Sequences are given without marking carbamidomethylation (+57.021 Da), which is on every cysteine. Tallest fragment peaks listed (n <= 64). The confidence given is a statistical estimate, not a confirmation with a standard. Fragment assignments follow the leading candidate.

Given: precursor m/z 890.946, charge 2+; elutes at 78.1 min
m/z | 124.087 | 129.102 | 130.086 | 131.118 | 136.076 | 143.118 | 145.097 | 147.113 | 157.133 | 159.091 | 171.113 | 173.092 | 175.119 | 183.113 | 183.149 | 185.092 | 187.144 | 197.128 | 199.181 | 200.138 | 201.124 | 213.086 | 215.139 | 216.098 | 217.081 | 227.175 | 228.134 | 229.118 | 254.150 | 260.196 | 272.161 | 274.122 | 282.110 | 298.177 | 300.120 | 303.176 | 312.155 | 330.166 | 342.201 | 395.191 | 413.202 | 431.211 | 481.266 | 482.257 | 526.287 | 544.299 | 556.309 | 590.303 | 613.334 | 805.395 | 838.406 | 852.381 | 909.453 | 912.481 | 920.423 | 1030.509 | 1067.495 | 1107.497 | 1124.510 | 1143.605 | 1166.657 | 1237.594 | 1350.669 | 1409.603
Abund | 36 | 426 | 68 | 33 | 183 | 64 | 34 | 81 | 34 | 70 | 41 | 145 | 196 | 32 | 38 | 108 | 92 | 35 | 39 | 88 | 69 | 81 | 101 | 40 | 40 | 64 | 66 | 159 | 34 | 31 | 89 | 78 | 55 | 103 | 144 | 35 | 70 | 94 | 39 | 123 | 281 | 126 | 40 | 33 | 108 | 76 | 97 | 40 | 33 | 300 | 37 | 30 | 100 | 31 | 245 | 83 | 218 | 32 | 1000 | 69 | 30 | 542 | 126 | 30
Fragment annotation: 143.118 internal LG-CO, 159.091 imm. W, 171.113 internal LG, 175.119 y1, 187.144 internal TL-CO, 197.128 internal TL-H2O, 199.181 internal LL-CO, 201.124 a2, 215.139 internal TL, 216.098 internal NT, 217.081 internal DT, 227.175 internal LL, 229.118 b2, 303.176 y2, 312.155 b3-H2O, 330.166 b3, 413.202 b4-H2O, 431.211 b4, 526.287 b5-H2O, 544.299 b5, 590.303 y4, 805.395 y6, 920.423 y7, 1067.495 y8, 1107.497 y9-NH3, 1124.510 y9, 1237.594 y10, 1350.669 y11
Potential peptides: {"IDTTLLGFDNTTWQR": "99%"}
Molecular formula: C79H121N21O26 | Calculated mass: 1779.8792 Da | Backbone bonds with an ion: 11 of 14 | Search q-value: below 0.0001 | Source protein: Ankyrin repeat domain-containing protein (DPMN_010266, A0A9D4N2V2) | Location: 32-46 | Organism: Dreissena polymorpha | Stretches of unproven order: I1-D2, N10-T11, T12-W13

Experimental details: The origin of the sample is Dreissena polymorpha. The digest was prepared with trypsin. Instrument for these spectra: Q Exactive.